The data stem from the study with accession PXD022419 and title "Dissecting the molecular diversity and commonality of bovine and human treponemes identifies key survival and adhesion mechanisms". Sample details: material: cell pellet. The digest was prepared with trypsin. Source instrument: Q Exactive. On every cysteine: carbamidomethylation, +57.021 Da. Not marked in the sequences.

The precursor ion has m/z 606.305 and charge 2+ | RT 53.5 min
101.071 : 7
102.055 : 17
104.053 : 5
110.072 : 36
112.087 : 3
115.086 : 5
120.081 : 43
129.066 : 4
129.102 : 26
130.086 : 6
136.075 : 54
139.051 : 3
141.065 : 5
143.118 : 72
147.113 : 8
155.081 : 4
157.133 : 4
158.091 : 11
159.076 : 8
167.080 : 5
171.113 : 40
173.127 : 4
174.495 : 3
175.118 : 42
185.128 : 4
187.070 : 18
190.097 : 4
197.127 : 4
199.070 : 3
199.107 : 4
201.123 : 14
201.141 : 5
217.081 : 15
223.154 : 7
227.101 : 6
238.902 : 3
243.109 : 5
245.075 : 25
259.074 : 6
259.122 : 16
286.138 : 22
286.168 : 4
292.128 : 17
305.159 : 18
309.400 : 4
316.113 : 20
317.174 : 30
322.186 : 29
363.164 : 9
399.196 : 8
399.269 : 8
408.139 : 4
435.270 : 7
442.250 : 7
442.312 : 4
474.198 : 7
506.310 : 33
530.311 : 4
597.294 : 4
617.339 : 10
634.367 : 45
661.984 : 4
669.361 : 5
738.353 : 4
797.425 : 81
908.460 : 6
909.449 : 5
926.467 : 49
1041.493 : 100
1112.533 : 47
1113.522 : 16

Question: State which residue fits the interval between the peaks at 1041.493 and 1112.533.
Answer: The spacing of 71.040 matches alanine (A), whose residue mass is 71.037.

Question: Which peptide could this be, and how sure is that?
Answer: VADEYQAIFR [0.99]

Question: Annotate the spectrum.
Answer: 1041.493 y8, 797.425 y6, 143.118 a2, 136.075 imm(Y), 926.467 y7, 1112.533 y9, 634.367 y5, 120.081 imm(F), 175.118 y1, 171.113 b2, 506.310 y4, 322.186 y2, 245.075 int. DE, 286.138 b3, 316.113 int. ADE, 305.159 y2-NH3, 187.070 int. AD, 292.128 int. YQ, 102.055 imm(E), 217.081 int. DE-CO, 158.091 y1-NH3, 617.339 y5-NH3, 363.164 int. YQA, 159.076 int. AD-CO, 101.071 imm(Q), 435.270 y3, 908.460 y7-H2O, 909.449 y7-NH3, 597.294 parent-H2O(2+), 408.139 int. DEY, 157.133 int. AI-CO, 185.128 int. AI, 112.087 imm(R-NH3)

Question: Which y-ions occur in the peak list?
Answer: y1, y2, y3, y4, y5, y6, y7, y8 and y9.

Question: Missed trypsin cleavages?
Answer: Missed cleavages: none.

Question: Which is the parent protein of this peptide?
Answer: Thymidylate kinase (tmk, A0AA87TEV5, Treponema medium), residues 163 to 172.